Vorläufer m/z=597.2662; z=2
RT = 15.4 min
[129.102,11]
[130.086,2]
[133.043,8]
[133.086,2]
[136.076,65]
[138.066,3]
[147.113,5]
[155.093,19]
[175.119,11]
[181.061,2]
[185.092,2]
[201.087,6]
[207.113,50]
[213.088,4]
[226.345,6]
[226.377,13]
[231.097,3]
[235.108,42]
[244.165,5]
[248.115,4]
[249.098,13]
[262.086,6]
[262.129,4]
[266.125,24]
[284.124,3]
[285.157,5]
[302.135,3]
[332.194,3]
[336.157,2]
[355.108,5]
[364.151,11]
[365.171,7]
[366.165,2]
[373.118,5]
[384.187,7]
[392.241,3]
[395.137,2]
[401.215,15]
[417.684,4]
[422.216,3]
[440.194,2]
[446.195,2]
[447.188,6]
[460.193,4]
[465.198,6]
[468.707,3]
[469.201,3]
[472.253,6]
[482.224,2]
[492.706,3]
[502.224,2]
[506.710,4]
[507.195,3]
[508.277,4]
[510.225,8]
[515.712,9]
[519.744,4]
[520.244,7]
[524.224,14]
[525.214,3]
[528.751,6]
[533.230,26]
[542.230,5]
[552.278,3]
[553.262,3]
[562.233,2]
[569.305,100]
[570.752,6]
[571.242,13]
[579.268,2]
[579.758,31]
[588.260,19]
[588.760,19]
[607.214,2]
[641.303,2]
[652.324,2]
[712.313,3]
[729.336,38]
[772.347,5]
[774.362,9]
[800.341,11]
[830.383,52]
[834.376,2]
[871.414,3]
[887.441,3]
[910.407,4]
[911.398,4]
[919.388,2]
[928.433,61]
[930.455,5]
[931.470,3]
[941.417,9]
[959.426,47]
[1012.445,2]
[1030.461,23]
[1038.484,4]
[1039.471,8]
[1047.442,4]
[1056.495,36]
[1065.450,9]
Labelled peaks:
mz,ion
175.119,y1 +R
401.215,y3 +PE
472.253,y4 +A
569.305,y5 +P
285.157,y5 2+
729.336,y6 +C[Carbamidomethyl]
365.171,y6 2+
830.383,y7 +T
959.426,y8 +E
1030.461,y9 +A
235.108,b2 +YA
364.151,b3 +E
465.198,b4 +T
384.187,y3-NH3
552.278,y5-NH3
712.313,y6-NH3
941.417,y8-H2O
1012.445,y9-H2O
447.188,b4-H2O
607.214,b5-H2O
207.113,a2
336.157,a3
588.260,prec-H2O 2+
201.087,int. AE
213.088,int. ET-H2O
231.097,int. ET
262.086,int. TC[Carbamidomethyl]
284.124,int. AET-H2O
302.135,int. AET
133.043,immonium C(cam)
136.076,immonium Y
588.760,prec-H2O 2+ isotope
Sequences that fit:
1) YAETC[Carbamidomethyl]PAPER: near certain
Mods: carbamidomethylation on C5 | Peptide ends: one end was not made by the enzyme | Order taken from the database: P8-E9

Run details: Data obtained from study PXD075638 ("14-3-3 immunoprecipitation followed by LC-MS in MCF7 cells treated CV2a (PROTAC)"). The sample was obtained from Homo sapiens. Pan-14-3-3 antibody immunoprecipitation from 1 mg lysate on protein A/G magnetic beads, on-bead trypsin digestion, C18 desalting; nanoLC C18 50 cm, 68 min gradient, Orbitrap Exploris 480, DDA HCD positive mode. Recorded for this sample: strain: MCF7; material: cells; extract: pan-14-3-3 immunoprecipitation. The protease used was trypsin. The peptide ions were fragmented by HCD; the mass spectrometer was Orbitrap Exploris 480.